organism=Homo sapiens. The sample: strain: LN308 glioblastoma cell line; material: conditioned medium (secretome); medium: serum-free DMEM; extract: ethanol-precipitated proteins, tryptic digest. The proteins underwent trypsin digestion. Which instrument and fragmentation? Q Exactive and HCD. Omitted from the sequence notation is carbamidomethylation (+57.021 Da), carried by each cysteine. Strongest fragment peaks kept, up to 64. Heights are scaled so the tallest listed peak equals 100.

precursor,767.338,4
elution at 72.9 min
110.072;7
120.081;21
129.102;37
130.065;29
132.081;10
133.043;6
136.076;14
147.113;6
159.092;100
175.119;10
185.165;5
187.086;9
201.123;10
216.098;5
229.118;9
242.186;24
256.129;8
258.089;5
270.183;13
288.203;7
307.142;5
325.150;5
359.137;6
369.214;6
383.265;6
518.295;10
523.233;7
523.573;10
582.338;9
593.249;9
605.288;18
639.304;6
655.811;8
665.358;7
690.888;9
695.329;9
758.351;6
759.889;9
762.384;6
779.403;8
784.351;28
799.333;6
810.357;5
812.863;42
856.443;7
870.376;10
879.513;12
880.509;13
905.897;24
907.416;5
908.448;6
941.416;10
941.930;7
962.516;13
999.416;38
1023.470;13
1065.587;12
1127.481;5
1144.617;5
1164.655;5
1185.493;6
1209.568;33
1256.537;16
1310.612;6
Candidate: no peptide assigned